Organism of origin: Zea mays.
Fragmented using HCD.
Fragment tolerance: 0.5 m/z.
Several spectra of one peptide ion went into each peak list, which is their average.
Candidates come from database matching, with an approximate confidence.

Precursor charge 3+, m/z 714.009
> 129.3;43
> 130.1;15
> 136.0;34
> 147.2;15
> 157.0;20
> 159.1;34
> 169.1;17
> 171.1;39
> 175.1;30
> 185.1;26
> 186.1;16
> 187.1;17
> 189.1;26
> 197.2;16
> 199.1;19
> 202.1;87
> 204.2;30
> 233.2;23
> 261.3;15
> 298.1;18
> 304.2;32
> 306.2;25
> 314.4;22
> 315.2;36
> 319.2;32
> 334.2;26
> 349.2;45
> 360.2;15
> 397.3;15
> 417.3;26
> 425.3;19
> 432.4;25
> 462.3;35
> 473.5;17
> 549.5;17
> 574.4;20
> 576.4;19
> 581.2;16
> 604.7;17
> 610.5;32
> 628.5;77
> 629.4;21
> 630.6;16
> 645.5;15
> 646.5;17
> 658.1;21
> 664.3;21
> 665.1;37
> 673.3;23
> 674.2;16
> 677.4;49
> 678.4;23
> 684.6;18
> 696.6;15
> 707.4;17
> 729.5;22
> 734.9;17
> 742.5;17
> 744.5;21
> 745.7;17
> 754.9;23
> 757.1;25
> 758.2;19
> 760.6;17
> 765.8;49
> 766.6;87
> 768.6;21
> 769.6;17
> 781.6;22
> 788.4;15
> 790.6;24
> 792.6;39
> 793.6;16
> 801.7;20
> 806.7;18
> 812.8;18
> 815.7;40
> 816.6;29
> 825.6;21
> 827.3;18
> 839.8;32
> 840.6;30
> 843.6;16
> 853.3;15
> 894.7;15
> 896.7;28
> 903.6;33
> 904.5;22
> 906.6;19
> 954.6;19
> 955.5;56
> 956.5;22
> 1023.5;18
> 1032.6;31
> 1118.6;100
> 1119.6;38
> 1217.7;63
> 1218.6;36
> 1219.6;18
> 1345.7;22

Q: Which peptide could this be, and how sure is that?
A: SNFIFWQVYYDTSEGRK, near certain

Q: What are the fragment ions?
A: 136.0 (imm. Y); 147.2 (y1+); 159.1 (imm. W); 185.1 (b2-NH3+); 202.1 (b2+); 319.2 (y8+++); 349.2 (b3+); 360.2 (y3+); 462.3 (b4+); 576.4 (y5+); 677.4 (y6+); 678.4 (y6+ M+1); 766.6 (y12++); 792.6 (y7+); 793.6 (y7+ M+1); 839.8 (y13++); 896.7 (y14++); 955.5 (y8+); 956.5 (y8+ M+1); 1118.6 (y9+); 1119.6 (y9+ M+1); 1217.7 (y10+); 1218.6 (y10+ M+1); 1345.7 (y11+)